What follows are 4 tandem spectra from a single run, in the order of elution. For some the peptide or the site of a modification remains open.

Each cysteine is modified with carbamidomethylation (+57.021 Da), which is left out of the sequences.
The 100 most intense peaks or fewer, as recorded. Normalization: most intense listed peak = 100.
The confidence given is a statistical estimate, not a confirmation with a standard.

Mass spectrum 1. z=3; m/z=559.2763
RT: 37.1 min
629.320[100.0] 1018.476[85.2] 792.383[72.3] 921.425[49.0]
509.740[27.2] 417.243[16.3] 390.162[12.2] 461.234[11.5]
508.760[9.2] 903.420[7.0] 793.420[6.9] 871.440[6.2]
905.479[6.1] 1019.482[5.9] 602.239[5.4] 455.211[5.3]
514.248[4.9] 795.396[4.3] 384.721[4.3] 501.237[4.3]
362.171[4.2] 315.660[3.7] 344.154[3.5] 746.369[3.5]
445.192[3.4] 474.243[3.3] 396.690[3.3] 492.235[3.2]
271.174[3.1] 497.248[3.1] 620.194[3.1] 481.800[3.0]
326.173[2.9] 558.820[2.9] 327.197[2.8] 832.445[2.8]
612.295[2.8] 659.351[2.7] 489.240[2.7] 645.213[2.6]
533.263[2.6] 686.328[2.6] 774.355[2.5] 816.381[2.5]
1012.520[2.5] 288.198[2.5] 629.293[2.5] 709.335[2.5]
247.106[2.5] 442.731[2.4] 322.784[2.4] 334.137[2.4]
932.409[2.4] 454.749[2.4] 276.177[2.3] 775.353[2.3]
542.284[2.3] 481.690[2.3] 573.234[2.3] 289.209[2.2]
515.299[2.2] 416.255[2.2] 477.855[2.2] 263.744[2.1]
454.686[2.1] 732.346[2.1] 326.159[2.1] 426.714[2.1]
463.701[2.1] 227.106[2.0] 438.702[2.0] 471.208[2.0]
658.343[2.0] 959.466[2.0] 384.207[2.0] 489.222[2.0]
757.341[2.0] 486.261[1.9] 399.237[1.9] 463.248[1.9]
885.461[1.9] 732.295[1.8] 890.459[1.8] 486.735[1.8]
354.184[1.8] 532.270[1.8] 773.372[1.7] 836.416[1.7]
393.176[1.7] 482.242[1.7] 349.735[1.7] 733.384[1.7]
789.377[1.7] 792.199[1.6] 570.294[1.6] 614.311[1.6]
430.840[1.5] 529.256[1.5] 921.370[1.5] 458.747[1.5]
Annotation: nothing assigned
Interpretation: no reliable match
A peptide near this m/z would explain some peaks: VPEYPDELR, charge 2, m/z 559.27; its peaks: 326.173 [b3]; 417.243 [y3]; 532.270 [y4]; 792.383 [y6]; 921.425 [y7]

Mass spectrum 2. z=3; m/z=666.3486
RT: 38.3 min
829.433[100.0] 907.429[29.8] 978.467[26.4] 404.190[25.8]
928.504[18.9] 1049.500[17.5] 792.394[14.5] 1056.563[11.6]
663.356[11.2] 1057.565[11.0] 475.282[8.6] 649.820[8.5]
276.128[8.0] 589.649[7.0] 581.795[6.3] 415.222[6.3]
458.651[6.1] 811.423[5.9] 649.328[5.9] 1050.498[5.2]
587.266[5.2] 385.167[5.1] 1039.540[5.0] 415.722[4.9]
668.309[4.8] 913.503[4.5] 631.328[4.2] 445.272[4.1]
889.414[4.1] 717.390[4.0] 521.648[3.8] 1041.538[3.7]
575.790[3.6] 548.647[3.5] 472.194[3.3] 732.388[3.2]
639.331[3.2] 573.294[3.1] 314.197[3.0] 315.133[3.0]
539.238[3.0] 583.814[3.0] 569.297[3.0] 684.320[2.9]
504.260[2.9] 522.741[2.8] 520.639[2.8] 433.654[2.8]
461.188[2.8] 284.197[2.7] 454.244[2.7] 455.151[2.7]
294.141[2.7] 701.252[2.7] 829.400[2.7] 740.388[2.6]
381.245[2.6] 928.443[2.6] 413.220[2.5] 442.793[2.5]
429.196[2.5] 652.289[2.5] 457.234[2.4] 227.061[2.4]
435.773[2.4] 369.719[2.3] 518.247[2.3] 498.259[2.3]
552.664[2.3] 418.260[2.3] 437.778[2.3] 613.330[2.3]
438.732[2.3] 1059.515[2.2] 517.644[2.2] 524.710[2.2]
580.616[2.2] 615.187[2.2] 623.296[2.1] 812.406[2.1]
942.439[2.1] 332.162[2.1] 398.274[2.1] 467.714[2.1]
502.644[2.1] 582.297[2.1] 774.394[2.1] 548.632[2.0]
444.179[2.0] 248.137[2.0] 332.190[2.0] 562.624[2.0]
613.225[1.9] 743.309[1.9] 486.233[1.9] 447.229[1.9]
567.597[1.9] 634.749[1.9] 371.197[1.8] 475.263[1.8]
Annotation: nothing assigned
Interpretation: unidentified
A peptide near this m/z would explain some peaks: FQQVPTDALANK, charge 2, m/z 666.35; its peaks: 332.190 [y3]; 404.190 [b3]; 732.388 [y7]; 928.504 [y9]; 1056.563 [y10]

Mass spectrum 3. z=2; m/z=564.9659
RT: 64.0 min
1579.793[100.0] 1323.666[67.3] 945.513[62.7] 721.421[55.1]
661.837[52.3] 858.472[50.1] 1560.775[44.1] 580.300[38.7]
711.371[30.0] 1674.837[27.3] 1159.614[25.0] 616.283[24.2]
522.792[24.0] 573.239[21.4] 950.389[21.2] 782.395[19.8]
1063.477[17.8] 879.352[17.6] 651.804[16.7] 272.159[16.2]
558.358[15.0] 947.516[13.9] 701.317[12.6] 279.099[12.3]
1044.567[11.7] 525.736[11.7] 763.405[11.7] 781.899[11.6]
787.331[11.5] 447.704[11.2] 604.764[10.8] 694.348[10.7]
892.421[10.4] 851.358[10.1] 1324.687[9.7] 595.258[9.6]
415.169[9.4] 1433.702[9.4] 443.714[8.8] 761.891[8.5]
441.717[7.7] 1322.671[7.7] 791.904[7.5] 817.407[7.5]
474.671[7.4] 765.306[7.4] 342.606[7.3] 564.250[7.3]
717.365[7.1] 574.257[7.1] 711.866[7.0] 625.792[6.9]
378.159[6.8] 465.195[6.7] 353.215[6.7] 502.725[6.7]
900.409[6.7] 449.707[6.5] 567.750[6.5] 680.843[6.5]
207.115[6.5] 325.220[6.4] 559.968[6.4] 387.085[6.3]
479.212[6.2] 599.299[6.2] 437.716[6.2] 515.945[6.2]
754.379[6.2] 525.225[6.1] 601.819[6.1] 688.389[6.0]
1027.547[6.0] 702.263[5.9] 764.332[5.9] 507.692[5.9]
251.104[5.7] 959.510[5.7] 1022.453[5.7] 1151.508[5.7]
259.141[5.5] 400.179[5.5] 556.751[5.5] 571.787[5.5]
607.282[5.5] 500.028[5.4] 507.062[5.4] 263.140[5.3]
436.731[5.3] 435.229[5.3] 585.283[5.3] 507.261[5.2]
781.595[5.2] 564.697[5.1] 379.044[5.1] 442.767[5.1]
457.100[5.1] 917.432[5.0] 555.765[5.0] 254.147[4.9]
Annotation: nothing assigned
Interpretation: unidentified

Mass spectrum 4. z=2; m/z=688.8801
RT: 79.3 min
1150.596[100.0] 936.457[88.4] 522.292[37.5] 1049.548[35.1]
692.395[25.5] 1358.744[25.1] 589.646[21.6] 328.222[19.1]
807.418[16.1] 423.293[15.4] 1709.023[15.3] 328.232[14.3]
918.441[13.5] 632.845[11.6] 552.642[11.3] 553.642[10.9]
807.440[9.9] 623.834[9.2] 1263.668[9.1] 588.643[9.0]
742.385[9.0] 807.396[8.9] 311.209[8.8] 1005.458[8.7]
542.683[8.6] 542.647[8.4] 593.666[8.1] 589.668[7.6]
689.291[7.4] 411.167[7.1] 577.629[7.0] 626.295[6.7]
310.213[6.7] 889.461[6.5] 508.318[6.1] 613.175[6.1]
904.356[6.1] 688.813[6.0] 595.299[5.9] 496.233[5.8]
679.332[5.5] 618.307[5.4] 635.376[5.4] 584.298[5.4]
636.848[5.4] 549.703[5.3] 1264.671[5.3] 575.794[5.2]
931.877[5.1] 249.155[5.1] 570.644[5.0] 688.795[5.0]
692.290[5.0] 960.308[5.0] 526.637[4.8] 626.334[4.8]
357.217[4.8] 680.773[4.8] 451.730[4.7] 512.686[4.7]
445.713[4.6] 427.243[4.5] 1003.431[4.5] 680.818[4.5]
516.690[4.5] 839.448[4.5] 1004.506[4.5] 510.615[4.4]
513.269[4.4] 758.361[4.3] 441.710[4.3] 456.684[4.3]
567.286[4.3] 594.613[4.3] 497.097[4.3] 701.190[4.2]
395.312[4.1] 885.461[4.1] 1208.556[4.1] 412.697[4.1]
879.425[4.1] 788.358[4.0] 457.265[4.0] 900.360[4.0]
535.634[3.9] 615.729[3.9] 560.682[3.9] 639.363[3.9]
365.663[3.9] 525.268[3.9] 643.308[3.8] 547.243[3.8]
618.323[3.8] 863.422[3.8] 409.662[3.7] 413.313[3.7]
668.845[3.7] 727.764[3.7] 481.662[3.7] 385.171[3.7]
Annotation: 807.418 [y6]; 1049.548 [y8 +EL]; 525.268 [y8²⁺]; 1150.596 [y9 +T]; 575.794 [y9²⁺]; 1263.668 [y10 +I]; 328.222 [b3 +LIT]; 457.265 [b4 +E]; 567.286 [y9-NH3²⁺]; 623.834 [y10-NH3²⁺]; 310.213 [b3-H2O]; 1264.671 [y10+i]
Interpretation: LITELWFEAVR [uncertain]

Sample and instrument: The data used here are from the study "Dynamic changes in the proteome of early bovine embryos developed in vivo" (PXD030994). Organism: Bos taurus. Experimental condition: strain: Holstein (donor dams); material: pooled embryos; setting: developed in vivo; time: blastocyst. Proteins were proteolysed with trypsin. Recorded on timsTOF Pro.